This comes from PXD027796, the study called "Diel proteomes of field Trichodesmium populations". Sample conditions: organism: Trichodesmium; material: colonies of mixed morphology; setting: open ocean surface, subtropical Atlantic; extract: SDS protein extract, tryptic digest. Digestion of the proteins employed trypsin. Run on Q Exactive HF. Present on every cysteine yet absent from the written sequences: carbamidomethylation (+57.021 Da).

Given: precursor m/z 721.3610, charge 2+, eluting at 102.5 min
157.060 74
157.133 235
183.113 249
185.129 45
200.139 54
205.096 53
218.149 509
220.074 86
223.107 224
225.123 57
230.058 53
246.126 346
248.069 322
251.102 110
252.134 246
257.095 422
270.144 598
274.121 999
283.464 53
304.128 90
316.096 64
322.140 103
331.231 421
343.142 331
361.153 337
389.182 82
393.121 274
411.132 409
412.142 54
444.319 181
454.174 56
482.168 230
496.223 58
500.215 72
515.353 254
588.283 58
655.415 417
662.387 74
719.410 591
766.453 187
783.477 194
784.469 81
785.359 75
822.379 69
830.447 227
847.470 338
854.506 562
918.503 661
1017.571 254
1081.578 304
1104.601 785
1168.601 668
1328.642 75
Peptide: ICSYAQGM[Oxidation]ALIAK
P(correct): 0.99
Modifications: oxidation on M8 | Monoisotopic mass: 1440.7105 Da | Bonds covered: 11 of 12 | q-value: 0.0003 | Observed mass: 1440.707 Da | Stretches of unproven order: A12-K13
Explained peaks: internal AL-CO 157.133; internal AL 185.129; y2-H2O 200.139; y2 218.149; internal CS-CO 220.074; internal SY-CO 223.107; internal CS-H2O 230.058; a2 246.126; internal CS 248.069; internal SY 251.102; b2 274.121; internal SYA-H2O 304.128; internal SYA 322.140; y3 331.231; b3-H2O 343.142; b3 361.153; internal GM[Oxidation]AL 389.182; internal CSY-H2O 393.121; internal CSY 411.132; y4 444.319; internal CSYA 482.168; y5 515.353; y7-CH4SO 655.415; y6 662.387; y7 719.410; y8-NH3 830.447; y8 847.470; y9-CH4SO 854.506; y9 918.503; y10-CH4SO 1017.571; y10 1081.578; y11-CH4SO 1104.601; y11 1168.601; y12 1328.642